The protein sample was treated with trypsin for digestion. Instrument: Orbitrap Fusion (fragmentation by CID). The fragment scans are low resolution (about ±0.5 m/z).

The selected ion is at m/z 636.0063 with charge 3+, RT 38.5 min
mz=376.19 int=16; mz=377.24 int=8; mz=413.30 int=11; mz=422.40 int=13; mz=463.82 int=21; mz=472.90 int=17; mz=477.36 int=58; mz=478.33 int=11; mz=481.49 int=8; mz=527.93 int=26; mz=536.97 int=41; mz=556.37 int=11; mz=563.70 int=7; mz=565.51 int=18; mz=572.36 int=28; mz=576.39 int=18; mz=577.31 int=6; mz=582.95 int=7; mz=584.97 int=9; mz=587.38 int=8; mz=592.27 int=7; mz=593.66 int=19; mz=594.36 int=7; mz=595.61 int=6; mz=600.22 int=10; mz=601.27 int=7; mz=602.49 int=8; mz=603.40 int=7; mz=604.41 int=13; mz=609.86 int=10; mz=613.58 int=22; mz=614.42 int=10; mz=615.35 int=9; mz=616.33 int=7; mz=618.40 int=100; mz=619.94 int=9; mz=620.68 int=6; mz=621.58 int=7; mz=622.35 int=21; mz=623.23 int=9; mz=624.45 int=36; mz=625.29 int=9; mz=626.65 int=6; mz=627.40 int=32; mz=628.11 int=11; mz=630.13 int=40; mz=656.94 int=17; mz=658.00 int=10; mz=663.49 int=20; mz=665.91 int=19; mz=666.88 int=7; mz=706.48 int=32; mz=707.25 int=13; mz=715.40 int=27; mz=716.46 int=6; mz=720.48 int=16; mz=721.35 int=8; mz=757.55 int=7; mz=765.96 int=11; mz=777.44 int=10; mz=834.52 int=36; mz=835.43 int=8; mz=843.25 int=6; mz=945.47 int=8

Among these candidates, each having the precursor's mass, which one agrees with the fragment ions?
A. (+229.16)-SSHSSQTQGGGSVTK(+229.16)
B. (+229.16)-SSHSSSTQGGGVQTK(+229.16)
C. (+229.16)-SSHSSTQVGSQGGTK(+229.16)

A

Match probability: 0.99
Peaks accounted for: y1 or a2 (376.19) | b6++ (422.40) | b7++ or y8-H2O++ (472.90) | y2 (477.36) | y2 isotope (478.33) | b8-H2O++ (527.93) | b8++ (536.97) | b9++ (565.51) | y3 (576.39) | y3 isotope (577.31) | b10-H2O++ (584.97) | b11++ (622.35) | precursor-H2O+++ (630.13) | b12-H2O++ (656.94) | y4 (663.49) | b12++ (665.91) | b13-H2O++ (706.48) | b5 or b13++ (715.40) | y5 (720.48) | y5 isotope (721.35) | b14++ (765.96) | y6 (777.44) | y7 (834.52) | y7 isotope (835.43)